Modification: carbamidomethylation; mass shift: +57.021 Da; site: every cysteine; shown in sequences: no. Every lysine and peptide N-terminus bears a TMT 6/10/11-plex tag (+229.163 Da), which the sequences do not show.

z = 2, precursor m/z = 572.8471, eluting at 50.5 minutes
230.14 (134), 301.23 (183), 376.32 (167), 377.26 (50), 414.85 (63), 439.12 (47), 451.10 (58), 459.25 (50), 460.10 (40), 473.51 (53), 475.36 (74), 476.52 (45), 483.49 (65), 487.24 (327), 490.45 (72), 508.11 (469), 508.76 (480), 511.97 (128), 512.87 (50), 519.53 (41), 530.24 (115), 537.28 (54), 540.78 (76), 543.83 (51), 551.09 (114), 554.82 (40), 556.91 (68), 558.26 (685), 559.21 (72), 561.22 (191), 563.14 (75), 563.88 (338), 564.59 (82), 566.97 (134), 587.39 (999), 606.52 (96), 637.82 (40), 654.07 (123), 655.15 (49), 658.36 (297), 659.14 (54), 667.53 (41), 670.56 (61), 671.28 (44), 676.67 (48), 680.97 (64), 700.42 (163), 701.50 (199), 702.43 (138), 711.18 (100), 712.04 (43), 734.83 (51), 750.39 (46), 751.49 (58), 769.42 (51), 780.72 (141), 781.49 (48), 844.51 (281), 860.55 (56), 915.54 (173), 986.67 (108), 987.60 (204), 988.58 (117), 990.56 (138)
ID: AWAPGGK, very strong, 99%
Mods: only the fixed ones
Chemical formula: C48[13C]8H87N11[15N]2O12
Monoisotopic mass: 1143.6806 Da
Explained intensity: 43%
Bonds covered: 5 of 6
Protein's organism: Homo sapiens
Neutral mass: 1143.680 Da
Stretches of unproven order: none
Fragment ions:
m/z 301.23: b1
m/z 376.32: y1
m/z 377.26: y1 isotope
m/z 459.25: a2
m/z 487.24: b2
m/z 490.45: y3
m/z 530.24: a3
m/z 558.26: b3
m/z 559.21: b3 isotope
m/z 563.88: parent-H2O++
m/z 587.39: y4
m/z 658.36: y5
m/z 751.49: b6-H2O
m/z 769.42: b6
m/z 844.51: y6

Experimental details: Species of origin: Homo sapiens. Conditions of this sample: fraction: 18. Digest: trypsin. The spectra come from Orbitrap Fusion Lumos, and fragmentation was by CID. Fragment masses are of low resolution, good to about 0.5 m/z.